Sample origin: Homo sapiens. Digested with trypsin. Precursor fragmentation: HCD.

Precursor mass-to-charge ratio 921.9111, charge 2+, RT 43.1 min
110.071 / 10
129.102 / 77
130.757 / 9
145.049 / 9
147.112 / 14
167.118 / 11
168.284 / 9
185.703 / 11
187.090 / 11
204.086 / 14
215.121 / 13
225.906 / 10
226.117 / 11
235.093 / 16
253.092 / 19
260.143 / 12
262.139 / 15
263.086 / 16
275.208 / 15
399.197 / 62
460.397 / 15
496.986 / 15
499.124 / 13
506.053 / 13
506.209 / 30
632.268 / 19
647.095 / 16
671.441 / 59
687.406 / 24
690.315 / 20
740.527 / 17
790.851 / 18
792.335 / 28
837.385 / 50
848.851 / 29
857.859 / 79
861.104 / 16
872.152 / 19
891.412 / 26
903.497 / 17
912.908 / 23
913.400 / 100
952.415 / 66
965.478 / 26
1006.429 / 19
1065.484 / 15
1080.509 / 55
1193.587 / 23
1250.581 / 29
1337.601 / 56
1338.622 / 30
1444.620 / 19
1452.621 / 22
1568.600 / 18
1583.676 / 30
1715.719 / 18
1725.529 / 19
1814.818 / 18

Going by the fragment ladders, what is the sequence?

The precursor has m/z 921.9111 and charge 2+, which gives a neutral mass of 1841.808 Da.

y series, read from the C-terminus, beginning at water plus a proton (19.018):
y1 147.112: +128.094 = K
y2 262.139: +115.027 = D
y3 399.197: +137.058 = H
y5 690.315: +291.118 = a gap (could be Q + Y, in either order)
y6 837.385: +147.070 = F
y7 952.415: +115.030 = D
y8 1065.484: +113.069 = L/I
y10 1250.581: +185.097 = a gap (could be A + N, or G + K, or G + Q, in either order)
y11 1337.601: +87.020 = S
y12 1452.621: +115.020 = D
y13 1583.676: +131.055 = M
Delta mass, final y ion to intact peptide (MH+): 259.14 = a gap (could be K + M, in either order)

We read the b series from the N-terminus, starting from a proton (1.007):
b2 260.143: +259.136 = a gap (could be K + M, in either order)
b4 506.209: +246.066 = a gap (could be D + M, in either order)
b? 891.412: +385.203 = a gap (residues unknown)
b? 1006.429: +115.017 = D
b? 1444.620: +438.191 = a gap (residues unknown)
Last b -> MH+ - H2O (whole peptide): 380.18 = a gap (residues unknown)

What the steps support is [gap 259.136]MDS[gap 185.097]LDF[gap 291.118]HDK; they leave the rest open. Mass does not tell L from I, so L stands for either.

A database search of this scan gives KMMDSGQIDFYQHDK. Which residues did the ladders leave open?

KM weighs 259.135, for the gap of 259.136.
GQ weighs 185.080, for the gap of 185.097.
YQ weighs 291.122, for the gap of 291.118.
Its calculated mass is 1841.808 Da, and the precursor gives 1841.808.

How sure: 99%
Fragment matches: 147.11: y1, 262.14: y2, 399.20: y3, 690.32: y5, 837.39: y6, 952.42: y7, 1065.48: y8, 1250.58: y10, 1337.60: y11, 1452.62: y12, 1583.68: y13, 792.34: y13 2+, 857.86: y14 2+, 260.14: b2, 506.21: b4, 891.41: b8, 1006.43: b9, 1444.62: b12, 848.85: b14 2+, 129.10: y1-H2O, 912.91: parent-H2O 2+, 913.40: parent-NH3 2+, 235.09: internal MM-CO, 253.09: internal HD, 263.09: internal MM, 110.07: immonium H